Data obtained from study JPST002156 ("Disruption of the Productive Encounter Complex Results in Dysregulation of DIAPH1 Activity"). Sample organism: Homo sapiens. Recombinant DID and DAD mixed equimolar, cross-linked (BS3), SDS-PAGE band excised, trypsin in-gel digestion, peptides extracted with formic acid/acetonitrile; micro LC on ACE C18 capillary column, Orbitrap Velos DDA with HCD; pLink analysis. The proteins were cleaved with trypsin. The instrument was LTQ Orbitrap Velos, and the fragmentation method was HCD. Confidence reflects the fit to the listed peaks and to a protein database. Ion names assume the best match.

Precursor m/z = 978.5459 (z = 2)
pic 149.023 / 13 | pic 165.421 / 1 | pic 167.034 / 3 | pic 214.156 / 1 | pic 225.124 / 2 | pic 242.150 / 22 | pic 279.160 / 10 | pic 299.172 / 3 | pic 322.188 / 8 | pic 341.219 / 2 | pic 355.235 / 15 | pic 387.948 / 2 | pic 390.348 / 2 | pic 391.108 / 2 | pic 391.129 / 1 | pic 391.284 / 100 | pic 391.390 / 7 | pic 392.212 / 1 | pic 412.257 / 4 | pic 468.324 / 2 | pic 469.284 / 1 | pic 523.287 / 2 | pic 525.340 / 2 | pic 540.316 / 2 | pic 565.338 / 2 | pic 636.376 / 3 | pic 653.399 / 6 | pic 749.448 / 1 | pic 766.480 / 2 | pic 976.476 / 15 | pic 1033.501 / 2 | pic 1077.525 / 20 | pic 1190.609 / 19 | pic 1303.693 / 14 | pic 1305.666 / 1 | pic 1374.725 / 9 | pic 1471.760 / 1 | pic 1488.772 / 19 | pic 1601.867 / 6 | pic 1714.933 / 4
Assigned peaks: [(322.188, "y2 +FR"), (976.476, "y8"), (1077.525, "y9 +T"), (1190.609, "y10 +I"), (1303.693, "y11 +L"), (1374.725, "y12 +A"), (1488.772, "y13 +N"), (1601.867, "y14 +I"), (1714.933, "y15 +L"), (242.150, "b2 +LQ"), (355.235, "b3 +L"), (468.324, "b4 +I"), (653.399, "b6 +NA"), (766.480, "b7 +L"), (225.124, "b2-17"), (565.338, "b5-17"), (636.376, "b6-17"), (214.156, "a2"), (299.172, "int. INA"), (341.219, "int. LIN"), (412.257, "int. LINA")]
Ranking: {"LQLINALITPAEELDFR": "99%"}
Monoisotopic mass: 1955.0728 Da
Error: +2.3 ppm
Share of listed intensity explained: 53%
Protein: Protein diaphanous homolog 1 (DIAPH1, O60610)
Residues: 315-331
Species: Homo sapiens
Precursor neutral mass: 1955.077 Da
Order not shown by the fragments: L1-Q2, P10-D15, F16-R17